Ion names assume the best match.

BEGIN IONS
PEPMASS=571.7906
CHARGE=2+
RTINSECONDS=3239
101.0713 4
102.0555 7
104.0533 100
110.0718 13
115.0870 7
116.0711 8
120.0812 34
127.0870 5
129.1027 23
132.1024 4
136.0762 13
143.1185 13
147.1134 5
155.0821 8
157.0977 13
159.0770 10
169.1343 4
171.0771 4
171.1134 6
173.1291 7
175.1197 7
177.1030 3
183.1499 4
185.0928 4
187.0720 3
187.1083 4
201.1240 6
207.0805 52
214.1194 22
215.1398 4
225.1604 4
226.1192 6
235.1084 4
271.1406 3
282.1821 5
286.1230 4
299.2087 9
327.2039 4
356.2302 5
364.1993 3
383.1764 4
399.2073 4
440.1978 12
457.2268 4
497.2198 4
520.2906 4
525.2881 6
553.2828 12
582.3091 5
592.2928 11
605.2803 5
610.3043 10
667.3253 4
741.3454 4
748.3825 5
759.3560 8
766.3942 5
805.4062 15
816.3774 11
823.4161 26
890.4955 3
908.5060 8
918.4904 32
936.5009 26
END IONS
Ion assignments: 104.0533 (imm(M)) | 207.0805 (y2) | 918.4904 (b11-H2O) | 936.5009 (b11) | 823.4161 (b10) | 129.1027 (a2) | 214.1194 (b3) | 805.4062 (b10-H2O) | 157.0977 (b2) | 143.1185 (int GL-CO) | 440.1978 (int PGPMG) | 553.2828 (int PGPMGL) | 816.3774 (y9) | 299.2087 (a4) | 759.3560 (y8) | 908.5060 (a11) | 155.0821 (int GP) | 171.1134 (int GL) | 766.3942 (b9) | 748.3825 (b9-H2O) | 605.2803 (y6) | 127.0870 (int GP-CO) | 383.1764 (int PGPM) | 327.2039 (b4) | 520.2906 (b7-H2O) | 399.2073 (int PMGL) | 286.1230 (int GPM)
Candidates, best first:
1. GVGLGPGPMGLMG [confident, 99%]
Monoisotopic mass: 1141.5624 Da; Mass error: +3.7 ppm; Share of listed intensity explained: 65%; Protein: Collagen type I alpha 2 chain (COL1A2, A0A8C8XMR9); Neutral mass: 1141.567 Da; Specificity: one end was not made by the enzyme

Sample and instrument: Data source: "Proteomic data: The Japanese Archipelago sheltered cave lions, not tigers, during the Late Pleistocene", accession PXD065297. Sample details: organism: Panthera tigris; material: bone; setting: modern museum specimen; extract: ammonium bicarbonate extraction, trypsin digestion. Protease: trypsin. Recorded with HCD fragmentation (instrument: Orbitrap Exploris 480).